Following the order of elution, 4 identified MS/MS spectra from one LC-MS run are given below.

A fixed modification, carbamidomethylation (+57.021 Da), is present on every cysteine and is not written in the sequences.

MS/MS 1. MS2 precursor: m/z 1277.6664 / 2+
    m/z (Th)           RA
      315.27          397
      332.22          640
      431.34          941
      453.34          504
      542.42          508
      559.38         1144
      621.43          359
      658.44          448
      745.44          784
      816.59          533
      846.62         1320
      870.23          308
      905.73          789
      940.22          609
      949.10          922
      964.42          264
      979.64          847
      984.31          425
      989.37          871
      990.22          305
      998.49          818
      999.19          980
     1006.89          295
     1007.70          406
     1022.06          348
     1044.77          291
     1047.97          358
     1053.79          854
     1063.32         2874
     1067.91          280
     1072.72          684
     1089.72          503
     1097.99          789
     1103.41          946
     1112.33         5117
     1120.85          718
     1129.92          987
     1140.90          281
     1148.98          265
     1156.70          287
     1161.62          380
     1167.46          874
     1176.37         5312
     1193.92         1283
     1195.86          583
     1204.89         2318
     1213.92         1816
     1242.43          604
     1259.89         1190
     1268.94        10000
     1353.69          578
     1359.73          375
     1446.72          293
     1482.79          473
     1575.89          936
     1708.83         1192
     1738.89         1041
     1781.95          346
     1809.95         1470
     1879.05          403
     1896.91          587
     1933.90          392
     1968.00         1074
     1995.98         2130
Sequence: APKRPAPKPEEASSEYASVQVQGK
Conf.: 99%
Formula: C111H180N32O37
Explained intensity: 73%
Bonds covered: 19 of 23
Measured neutral mass: 2553.318 Da
Residues whose order the peaks leave open: P5-A6, P7-K8, P9-E10, A12-S13
Peak annotations: y3 = 332.22 | y4 = 431.34 | y5 = 559.38 | y6 = 658.44 | y7 = 745.44 | y8 = 816.59 | y9 = 979.64 | y13 = 1353.69 | y14 = 1482.79 | y16 = 1708.83 | y18 = 1933.90 | y21^2 = 1129.92 | y22^2 = 1193.92 | y23^2 = 1242.43 | b4 = 453.34 | b6 = 621.43 | b8 = 846.62 | b10 = 1072.72 | b13 = 1359.73 | b14 = 1446.72 | b15 = 1575.89 | b16 = 1738.89 | b17 = 1809.95 | b18 = 1896.91 | b18^2 = 949.10 | b19 = 1995.98 | b19^2 = 998.49 | b21^2 = 1112.33 | b22^2 = 1176.37 | b23^2 = 1204.89 | y3-NH3 = 315.27 | y5-NH3 = 542.42 | b18-H2O = 1879.05 | b20-H2O^2 = 1053.79 | a10 = 1044.77 | a17 = 1781.95 | a19 = 1968.00 | p-H2O^2 = 1268.94

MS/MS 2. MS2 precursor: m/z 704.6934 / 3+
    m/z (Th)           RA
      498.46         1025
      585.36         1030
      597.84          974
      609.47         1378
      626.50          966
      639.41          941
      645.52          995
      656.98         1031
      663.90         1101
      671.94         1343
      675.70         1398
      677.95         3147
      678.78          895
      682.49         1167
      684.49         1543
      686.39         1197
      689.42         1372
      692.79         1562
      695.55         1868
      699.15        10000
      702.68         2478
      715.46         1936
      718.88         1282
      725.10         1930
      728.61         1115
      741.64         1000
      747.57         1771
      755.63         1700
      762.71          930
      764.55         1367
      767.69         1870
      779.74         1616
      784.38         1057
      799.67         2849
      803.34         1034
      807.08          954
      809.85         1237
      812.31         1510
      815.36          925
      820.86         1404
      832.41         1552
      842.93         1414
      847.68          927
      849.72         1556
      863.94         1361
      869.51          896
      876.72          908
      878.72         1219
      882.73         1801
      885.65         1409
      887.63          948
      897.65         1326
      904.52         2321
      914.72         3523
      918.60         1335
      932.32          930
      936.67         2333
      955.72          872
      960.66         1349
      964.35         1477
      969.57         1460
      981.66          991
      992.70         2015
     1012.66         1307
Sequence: QGVTEAAEKTKEGVM(ox)YVGAK
Conf.: 95%
Formula: C90H150N24O32S
Explained intensity: 24%
Bonds covered: 6 of 19
Measured neutral mass: 2111.058 Da
Residues whose order the peaks leave open: V3-E5, E8-K11, E12-V14, M15-K20
Peak annotations: y6 = 684.49 | y9 = 969.57 | y13^2 = 728.61 | y15^2 = 799.67 | y18^2 = 964.35 | y19^2 = 992.70 | y17^2 or b9 = 914.72 | p-H2O^3 = 699.15

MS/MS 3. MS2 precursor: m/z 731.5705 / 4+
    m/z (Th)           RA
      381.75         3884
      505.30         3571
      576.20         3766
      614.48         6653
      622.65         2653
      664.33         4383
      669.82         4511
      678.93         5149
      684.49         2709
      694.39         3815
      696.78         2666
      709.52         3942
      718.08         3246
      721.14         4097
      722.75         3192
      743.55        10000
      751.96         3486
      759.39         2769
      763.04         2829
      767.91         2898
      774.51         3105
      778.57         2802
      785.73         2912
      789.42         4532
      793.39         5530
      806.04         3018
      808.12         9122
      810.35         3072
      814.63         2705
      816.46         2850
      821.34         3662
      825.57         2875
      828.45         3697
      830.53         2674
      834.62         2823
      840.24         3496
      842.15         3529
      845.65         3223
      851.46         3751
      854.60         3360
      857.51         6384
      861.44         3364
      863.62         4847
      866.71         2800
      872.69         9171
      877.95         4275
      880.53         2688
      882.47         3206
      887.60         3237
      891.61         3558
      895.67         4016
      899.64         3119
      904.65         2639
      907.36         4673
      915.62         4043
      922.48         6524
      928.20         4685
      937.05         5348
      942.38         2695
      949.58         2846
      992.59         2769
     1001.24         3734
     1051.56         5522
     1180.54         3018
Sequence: DLVHAQEEEEEEEEGQRFYAGGSER
Conf.: 99%
Formula: C121H179N35O50
Explained intensity: 29%
Bonds covered: 10 of 24
Measured neutral mass: 2922.253 Da
Residues whose order the peaks leave open: D1-Q6, E14-Y19, G21-R25
Peak annotations: y5 = 505.30 | y6 = 576.20 | y12^2 = 678.93 | y13^2 = 743.55 | y14^2 = 808.12 | y15^2 = 872.69 | y16^2 = 937.05 | b6 = 664.33 | b7 = 793.39 | b8 = 922.48 | b9 = 1051.56 | b10 = 1180.54 | y17-H2O^2 = 992.59

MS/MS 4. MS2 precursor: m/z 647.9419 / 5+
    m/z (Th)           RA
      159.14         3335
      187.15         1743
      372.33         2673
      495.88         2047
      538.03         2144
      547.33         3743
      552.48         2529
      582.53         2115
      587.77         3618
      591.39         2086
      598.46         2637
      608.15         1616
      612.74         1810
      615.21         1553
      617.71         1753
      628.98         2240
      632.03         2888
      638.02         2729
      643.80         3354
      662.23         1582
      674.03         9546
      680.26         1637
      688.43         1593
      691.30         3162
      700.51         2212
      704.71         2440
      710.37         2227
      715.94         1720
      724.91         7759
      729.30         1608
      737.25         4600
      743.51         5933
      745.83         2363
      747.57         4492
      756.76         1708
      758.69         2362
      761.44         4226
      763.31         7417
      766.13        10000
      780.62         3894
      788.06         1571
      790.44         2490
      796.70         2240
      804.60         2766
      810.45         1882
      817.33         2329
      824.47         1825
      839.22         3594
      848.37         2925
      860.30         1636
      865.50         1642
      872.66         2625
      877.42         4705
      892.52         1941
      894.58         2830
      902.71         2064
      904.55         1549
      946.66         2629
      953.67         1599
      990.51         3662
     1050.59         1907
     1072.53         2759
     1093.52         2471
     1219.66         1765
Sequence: SVVLMSHLGRPDGVPMPDKFSLEPVSAELK
Conf.: 90%
Formula: C144H235N37O43S2
Explained intensity: 24%
Bonds covered: 9 of 29
Measured neutral mass: 3234.673 Da
Residues whose order the peaks leave open: S1-V2, V3-L4, M5-V14, P15-M16, P17-K19, S21-L22, P24-V25, S26-K30
Peak annotations: y5 = 547.33 | y7 = 743.51 | y8 = 872.66 | y10 = 1072.53 | y11 = 1219.66 | y14^2 = 780.62 | y16^2 = 894.58 | y26^3 = 946.66 | b2 = 187.15 | b14^2 = 724.91 | b16^2 = 839.22 | a2 = 159.14 | y7^2 or y3-NH3 = 372.33

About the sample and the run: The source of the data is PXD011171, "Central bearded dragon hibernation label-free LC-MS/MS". The analysed material came from Pogona vitticeps. The peptides result from digestion with trypsin. Mass spectrometer used: Orbitrap Fusion Lumos. Expect fragment mass errors of up to 0.5 m/z.